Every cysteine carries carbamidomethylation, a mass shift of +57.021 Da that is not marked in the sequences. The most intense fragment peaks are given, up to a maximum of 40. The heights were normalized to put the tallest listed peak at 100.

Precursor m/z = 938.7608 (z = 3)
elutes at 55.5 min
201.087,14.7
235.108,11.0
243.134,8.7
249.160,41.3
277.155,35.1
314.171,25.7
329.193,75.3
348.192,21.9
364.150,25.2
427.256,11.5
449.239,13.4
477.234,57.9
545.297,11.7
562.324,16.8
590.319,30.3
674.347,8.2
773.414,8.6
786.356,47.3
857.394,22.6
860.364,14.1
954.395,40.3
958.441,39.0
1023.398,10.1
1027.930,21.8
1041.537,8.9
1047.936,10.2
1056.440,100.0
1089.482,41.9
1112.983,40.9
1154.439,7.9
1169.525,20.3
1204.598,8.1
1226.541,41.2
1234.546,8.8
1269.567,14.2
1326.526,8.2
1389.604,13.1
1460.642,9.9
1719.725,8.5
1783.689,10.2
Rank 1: IYAELIGFGMSGDAYHMTAPNMDGPR, probability 99%
Elemental formula: C123H184N32O38S3
Calculated monoisotopic mass: 2813.2611 Da
Mass error: -0.2 ppm
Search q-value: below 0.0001
Protein: 3-oxoacyl-[acyl-carrier-protein] synthase 2 (fabF, Q0K8M3)
Organism: Cupriavidus necator
Precursor neutral mass: 2813.261 Da
Peak assignments: 1056.440: y20^2 | 329.193: y3 | 477.234: b4 | 786.356: y7 | 1089.482: y10 | 249.160: a2 | 1226.541: y11 | 1112.983: y21^2 | 954.395: y18^2 | 958.441: y9 | 277.155: b2 | 590.319: b5 | 314.171: AEL internal | 364.150: YAE internal | 857.394: y8 | 348.192: b3 | 1027.930: y19^2 | 1169.525: y22^2 | 562.324: a5 | 201.087: AE internal | 1269.567: y24^2 | 860.364: y16^2 | 449.239: a4 | 1389.604: y12 | 427.256: AELI internal | 235.108: YA internal | 1047.936: y20-NH3^2 | 1460.642: y13 | 1234.546: b23-H2O^2 | 243.134: EL internal | 1719.725: y16

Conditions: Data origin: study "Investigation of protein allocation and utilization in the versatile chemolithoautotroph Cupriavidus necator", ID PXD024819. Sample organism: Cupriavidus necator H16. Experimental condition: strain: H16 (DSM 428); genome: GCA_000009285.2; material: whole cells; setting: chemostat steady state; medium: minimal medium, ammonium limitation (fructose carbon source); dilution rate: 0.20 per hour. Digestion protease: trypsin. The measurements used Q Exactive HF as the mass spectrometer and HCD for fragmentation.